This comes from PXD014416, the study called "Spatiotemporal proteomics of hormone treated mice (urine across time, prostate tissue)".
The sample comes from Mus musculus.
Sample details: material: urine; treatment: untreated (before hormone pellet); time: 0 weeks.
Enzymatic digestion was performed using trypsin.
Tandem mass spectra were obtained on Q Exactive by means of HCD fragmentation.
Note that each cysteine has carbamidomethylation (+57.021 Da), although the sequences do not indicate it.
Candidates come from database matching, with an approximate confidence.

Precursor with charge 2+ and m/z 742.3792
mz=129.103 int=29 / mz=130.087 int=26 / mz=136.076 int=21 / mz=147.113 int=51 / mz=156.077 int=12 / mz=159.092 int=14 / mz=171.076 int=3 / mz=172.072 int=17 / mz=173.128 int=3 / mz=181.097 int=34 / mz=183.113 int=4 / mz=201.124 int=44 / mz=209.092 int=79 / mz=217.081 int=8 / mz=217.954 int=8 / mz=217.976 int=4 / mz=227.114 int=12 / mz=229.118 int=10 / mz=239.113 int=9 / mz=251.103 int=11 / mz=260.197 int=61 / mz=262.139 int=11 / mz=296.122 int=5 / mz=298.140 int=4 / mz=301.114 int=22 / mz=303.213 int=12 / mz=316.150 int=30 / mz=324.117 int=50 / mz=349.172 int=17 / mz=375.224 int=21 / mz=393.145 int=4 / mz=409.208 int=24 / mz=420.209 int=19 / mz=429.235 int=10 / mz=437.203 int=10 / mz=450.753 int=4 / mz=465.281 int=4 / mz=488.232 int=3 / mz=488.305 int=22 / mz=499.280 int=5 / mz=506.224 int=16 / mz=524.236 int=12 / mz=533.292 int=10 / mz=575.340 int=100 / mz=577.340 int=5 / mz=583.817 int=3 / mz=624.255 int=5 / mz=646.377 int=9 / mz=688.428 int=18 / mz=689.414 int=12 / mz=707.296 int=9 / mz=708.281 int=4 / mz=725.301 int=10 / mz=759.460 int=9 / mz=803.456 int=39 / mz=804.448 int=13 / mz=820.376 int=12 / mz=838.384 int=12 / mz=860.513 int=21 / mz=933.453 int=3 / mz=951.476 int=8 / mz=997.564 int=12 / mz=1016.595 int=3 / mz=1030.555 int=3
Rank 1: NGEWHTIILASDK (0.99)
Mods: none; Theoretical neutral mass: 1482.7467 Da; Mass error: -1.9 ppm; Bond coverage: 11 of 12; Termini: one end was not made by the enzyme; Order not shown by the fragments: N1-G2
Assignments:
- 129.10: y1-H2O
- 130.09: y1-NH3
- 147.11: y1
- 159.09: imm. W
- 172.07: b2
- 262.14: y2
- 301.11: b3
- 349.17: y3
- 420.21: y4
- 465.28: int HTII
- 499.28: y9++
- 533.29: y5
- 583.82: y10-NH3++
- 624.26: b5
- 646.38: y6
- 707.30: b6-H2O
- 708.28: b6-NH3
- 725.30: b6
- 759.46: y7
- 820.38: b7-H2O
- 838.38: b7
- 860.51: y8
- 933.45: b8-H2O
- 951.48: b8
- 997.56: y9